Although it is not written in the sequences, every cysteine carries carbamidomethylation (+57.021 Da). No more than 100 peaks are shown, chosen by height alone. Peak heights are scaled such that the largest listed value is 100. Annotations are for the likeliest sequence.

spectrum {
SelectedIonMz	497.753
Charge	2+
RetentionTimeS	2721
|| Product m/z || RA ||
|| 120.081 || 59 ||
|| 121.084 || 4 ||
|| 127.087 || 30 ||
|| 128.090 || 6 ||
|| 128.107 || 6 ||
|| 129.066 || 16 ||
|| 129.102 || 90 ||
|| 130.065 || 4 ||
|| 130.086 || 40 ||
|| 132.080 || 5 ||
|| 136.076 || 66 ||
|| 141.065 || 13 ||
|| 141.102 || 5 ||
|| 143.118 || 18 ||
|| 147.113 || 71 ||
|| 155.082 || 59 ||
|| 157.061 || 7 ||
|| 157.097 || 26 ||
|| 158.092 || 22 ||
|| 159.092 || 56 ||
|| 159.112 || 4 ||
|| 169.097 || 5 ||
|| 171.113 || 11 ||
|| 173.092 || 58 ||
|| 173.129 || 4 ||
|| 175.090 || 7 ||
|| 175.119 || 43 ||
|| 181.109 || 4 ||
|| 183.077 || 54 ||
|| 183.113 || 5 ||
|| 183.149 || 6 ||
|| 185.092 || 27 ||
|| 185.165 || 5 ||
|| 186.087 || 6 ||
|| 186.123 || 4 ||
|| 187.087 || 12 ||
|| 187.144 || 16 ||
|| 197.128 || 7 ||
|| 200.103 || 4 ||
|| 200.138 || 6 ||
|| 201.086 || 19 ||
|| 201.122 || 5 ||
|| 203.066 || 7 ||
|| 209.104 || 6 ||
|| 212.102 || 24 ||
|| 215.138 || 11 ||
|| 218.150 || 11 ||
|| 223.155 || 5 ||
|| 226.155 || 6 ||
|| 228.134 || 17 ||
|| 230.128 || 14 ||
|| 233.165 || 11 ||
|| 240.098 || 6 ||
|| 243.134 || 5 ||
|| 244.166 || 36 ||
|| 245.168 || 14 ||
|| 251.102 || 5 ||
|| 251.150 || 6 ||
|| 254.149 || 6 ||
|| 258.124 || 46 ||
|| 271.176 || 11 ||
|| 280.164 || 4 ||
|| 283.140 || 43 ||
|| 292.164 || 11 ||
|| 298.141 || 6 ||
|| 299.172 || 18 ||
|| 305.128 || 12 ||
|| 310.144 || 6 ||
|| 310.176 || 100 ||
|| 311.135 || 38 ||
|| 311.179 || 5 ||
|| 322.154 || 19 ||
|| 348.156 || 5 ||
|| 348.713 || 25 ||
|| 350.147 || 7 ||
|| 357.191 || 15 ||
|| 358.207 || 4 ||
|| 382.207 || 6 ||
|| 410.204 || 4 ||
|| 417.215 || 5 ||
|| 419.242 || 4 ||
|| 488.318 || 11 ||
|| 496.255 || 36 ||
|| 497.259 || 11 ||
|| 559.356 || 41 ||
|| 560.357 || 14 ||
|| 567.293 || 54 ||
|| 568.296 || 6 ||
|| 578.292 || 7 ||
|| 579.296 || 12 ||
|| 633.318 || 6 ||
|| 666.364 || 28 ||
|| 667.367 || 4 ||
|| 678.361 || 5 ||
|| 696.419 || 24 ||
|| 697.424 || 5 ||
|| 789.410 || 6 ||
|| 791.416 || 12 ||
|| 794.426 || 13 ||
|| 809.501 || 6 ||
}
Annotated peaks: 147.113 y1, 310.176 y2, 567.293 y4, 666.364 y5, 794.426 y7, 201.086 b2, 129.102 y1-18, 130.086 y1-17, 292.164 y2-18, 183.077 b2-18, 240.098 b3-18, 311.135 b4-18, 410.204 b5-18, 173.092 a2, 200.103 internal-AGA, 228.134 internal-GAV, 299.172 internal-AGAV, 357.191 internal-VAW, 136.076 imm Y, 159.092 imm W, 311.179 y2 13C, 568.296 y4 13C, 667.367 y5 13C
Best hit: EAGAVAWYK
Estimated confidence: 0.95
Mods: none | Calculated monoisotopic mass: 993.4920 Da | Intensity explained: 43% | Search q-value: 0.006 | Species: Treponema denticola | Neutral mass: 993.491 Da

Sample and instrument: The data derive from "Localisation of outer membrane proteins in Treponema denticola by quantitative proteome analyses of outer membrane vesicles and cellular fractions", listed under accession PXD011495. The sample was sourced from Treponema denticola ATCC 35405. Sample details: strain: ATCC 35405. The enzyme used for digestion was trypsin. Spectra were acquired on Q Exactive.